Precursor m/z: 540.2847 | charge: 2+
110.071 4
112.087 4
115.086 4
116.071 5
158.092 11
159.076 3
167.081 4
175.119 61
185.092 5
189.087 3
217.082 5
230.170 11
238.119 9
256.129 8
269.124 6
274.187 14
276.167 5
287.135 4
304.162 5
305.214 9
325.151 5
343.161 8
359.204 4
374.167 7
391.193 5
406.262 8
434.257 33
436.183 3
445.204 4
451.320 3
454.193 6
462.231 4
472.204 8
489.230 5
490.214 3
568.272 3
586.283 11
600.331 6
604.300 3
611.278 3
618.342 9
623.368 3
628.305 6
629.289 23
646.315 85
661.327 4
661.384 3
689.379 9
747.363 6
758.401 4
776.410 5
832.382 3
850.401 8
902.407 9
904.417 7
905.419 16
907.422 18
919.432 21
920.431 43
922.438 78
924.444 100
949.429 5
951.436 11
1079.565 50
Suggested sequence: [+304.2071]-EPSASER (confidence 0.98)
Formula: C38[13C]7H75N11[15N]2O17
Calculated monoisotopic mass: 1078.5579 Da
Precursor mass error: -2.9 ppm
Matched intensity: 46%
Organism: Mus musculus
Identified fragments: 112.087: imm. R-NH3, 158.092: y1-NH3, 175.119: y1, 238.119: int(PSA-H2O), 256.129: int(PSA), 287.135: y2-NH3, 304.162: y2, 305.214: whole tag, 343.161: int(PSAS), 374.167: y3-NH3, 391.193: y3, 406.262: a1, 434.257: b1, 445.204: y4-NH3, 462.231: y4, 472.204: int(PSASE), 600.331: b3-H2O, 618.342: b3, 628.305: y6-H2O, 629.289: y6-NH3, 646.315: y6, 661.384: a4, 689.379: b4, 758.401: b5-H2O, 776.410: b5, 1079.565: precursor

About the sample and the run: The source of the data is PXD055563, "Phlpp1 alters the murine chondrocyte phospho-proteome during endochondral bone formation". Sample from Mus musculus. Experimental condition: material: chondrocytes; extract: total protein (unenriched); fraction: 08. The enzyme used for digestion was trypsin. Run on Orbitrap Fusion Lumos.